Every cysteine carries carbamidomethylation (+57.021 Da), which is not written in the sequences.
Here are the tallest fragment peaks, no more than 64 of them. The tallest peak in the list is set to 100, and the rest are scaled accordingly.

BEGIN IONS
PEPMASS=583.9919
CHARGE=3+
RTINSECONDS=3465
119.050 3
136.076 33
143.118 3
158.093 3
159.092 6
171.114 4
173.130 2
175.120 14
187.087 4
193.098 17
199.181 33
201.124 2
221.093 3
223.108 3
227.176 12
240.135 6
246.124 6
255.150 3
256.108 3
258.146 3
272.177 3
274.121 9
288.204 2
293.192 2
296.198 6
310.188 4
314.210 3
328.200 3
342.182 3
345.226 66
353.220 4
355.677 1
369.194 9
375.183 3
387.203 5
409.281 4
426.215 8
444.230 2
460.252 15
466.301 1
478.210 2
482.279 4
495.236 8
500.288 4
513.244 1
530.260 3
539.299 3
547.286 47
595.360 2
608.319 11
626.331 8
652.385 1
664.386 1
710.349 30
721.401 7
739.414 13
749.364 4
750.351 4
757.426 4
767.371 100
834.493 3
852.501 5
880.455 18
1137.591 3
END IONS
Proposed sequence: LLSWLGSIIGYSDGLR, probability 99%
Modifications: none
Elemental formula: C81H128N20O23
Precursor mass error: +4.4 ppm
Backbone bonds with an ion: 13 of 15
Source protein: E3 ubiquitin-protein ligase UBR2 (UBR2, Q8IWV8)
Protein positions: 317-332
Organism: Homo sapiens
Ions assigned: 136.076 imm(Y); 143.118 int LG-CO; 158.093 y1-NH3+; 159.092 imm(W); 171.114 int LG; 173.130 int LS-CO; 175.120 y1+; 193.098 int GY-CO; 199.181 a2+; 201.124 int LS; 221.093 int GY; 227.176 b2+; 240.135 int LGS-H2O; 246.124 int SW-CO; 256.108 int SW-H2O; 258.146 int LGS; 274.121 int SW; 288.204 y2+; 296.198 b3-H2O+; 314.210 b3+; 328.200 y3-NH3+; 345.226 y3+; 355.677 y6++; 369.194 int LSW-H2O; 375.183 y7-H2O++; 387.203 int LSW; 460.252 y4+; 482.279 b4-H2O+; 500.288 b4+; 530.260 y5-NH3+; 547.286 y5+; 595.360 b5-H2O+; 652.385 b6-H2O+; 710.349 y6+; 739.414 b7-H2O+; 749.364 y7-H2O+; 750.351 y7-NH3+; 757.426 b7+; 767.371 y7+; 852.501 b8-H2O+; 880.455 y8+; 1137.591 y11+

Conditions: Source species: Homo sapiens. The proteins underwent trypsin digestion. Which fragmentation method? HCD.